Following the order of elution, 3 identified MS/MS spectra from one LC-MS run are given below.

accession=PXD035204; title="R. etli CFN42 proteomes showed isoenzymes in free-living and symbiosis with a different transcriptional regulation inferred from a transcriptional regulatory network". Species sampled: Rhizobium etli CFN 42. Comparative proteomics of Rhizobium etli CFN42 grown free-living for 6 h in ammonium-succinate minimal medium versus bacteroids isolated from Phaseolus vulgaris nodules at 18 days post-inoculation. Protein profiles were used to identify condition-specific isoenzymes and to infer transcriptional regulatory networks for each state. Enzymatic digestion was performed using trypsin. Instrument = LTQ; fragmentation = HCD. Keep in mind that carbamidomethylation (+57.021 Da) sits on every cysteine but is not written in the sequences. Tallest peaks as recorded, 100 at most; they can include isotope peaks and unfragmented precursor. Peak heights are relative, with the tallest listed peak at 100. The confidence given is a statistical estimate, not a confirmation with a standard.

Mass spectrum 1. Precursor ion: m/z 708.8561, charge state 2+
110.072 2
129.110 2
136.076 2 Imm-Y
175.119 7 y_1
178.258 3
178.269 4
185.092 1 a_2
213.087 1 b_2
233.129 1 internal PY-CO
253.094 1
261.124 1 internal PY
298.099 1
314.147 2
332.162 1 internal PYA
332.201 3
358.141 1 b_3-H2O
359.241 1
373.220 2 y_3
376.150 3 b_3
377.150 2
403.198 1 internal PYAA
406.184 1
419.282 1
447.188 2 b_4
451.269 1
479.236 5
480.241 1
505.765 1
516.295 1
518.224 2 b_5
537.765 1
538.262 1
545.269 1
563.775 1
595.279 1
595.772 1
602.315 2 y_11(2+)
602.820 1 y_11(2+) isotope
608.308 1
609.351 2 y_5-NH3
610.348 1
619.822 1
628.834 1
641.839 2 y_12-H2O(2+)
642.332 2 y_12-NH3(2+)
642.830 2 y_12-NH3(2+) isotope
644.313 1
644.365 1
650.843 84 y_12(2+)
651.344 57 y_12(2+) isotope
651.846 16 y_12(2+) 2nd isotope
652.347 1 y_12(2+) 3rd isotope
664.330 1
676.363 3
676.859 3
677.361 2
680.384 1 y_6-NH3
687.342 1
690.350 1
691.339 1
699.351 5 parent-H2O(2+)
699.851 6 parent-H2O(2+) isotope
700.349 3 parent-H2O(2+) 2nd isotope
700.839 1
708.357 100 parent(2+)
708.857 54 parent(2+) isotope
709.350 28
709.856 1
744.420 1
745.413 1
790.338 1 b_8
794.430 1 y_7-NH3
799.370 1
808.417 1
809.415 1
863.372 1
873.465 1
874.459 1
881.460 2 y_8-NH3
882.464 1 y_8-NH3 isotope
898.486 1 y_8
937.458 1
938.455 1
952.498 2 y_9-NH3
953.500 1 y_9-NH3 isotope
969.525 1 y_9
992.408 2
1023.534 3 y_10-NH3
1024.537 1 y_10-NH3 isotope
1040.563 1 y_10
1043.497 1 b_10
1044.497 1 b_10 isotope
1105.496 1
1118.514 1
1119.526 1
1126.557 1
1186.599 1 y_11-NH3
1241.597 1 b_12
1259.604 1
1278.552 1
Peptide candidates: {"DPYAASNAPRPTR at M+1": "99%"}
Cleavages seen: 8 of 12
Protein's organism: Rhizobium etli

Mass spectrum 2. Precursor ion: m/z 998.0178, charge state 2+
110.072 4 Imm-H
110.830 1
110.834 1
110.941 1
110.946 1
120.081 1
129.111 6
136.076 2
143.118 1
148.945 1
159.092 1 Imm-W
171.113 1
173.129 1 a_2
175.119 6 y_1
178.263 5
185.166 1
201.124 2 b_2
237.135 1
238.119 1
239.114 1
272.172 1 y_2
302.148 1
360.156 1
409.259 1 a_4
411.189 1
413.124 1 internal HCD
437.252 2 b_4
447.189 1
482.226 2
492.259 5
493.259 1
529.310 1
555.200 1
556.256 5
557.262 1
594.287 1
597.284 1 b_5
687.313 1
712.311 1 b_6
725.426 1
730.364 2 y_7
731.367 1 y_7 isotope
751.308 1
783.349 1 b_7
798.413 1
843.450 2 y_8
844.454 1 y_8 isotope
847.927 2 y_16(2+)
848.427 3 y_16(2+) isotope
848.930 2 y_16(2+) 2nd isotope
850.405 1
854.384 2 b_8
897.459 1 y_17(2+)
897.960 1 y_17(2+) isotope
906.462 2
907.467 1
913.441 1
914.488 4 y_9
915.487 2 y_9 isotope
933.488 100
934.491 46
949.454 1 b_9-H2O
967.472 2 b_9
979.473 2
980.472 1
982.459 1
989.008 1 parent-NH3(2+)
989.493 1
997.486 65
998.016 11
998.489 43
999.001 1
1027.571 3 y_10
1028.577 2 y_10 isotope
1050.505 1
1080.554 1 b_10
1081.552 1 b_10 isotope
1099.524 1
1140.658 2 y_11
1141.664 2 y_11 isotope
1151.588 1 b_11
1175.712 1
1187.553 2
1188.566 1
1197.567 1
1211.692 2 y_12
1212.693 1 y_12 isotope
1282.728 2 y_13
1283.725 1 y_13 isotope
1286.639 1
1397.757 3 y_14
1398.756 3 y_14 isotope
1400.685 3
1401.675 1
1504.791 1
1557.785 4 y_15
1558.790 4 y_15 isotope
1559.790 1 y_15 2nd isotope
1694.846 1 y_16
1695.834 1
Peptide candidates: {"SIVHCDAALLALGGASWPR at M+1": "99%"}
Cleavages seen: 13 of 18
Protein's organism: Rhizobium etli

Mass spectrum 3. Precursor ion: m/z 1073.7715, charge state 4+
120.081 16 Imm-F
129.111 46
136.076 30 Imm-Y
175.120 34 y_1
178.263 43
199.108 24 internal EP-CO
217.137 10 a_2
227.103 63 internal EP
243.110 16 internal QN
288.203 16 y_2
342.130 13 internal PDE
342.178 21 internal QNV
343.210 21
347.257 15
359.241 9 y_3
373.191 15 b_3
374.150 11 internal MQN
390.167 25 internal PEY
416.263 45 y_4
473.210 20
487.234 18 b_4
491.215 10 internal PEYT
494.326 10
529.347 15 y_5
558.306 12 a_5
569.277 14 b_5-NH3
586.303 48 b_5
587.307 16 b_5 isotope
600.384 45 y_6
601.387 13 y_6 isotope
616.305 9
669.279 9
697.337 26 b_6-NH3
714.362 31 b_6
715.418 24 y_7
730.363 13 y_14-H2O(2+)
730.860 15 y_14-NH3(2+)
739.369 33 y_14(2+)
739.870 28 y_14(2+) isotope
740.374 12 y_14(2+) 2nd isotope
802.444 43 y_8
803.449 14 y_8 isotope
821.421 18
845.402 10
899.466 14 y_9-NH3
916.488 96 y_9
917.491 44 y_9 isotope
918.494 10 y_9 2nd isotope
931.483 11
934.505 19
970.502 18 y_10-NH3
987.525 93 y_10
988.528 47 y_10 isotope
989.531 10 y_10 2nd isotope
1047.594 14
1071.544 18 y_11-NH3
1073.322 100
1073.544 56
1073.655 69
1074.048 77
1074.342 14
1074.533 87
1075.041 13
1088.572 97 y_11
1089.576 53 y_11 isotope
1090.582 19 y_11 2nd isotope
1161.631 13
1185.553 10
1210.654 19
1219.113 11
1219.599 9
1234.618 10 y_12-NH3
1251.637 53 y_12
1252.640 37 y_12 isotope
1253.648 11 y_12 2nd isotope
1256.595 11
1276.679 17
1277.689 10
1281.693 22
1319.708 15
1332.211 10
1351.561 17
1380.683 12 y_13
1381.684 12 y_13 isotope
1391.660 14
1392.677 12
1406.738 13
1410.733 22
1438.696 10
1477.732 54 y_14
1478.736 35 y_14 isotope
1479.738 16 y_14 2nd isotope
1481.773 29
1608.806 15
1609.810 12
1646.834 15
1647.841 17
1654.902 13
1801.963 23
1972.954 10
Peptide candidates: {"IMQNVQPDEIYNLAAQSHVAVSFEEPEYTANSDALGALR at M+1": "90%", "IMQNVQPDEIYN[Deamidated]LAAQSHVAVSFEEPEYTANSDALGALR": "5%"}
Cleavages seen: 18 of 38
Protein's organism: Rhizobium etli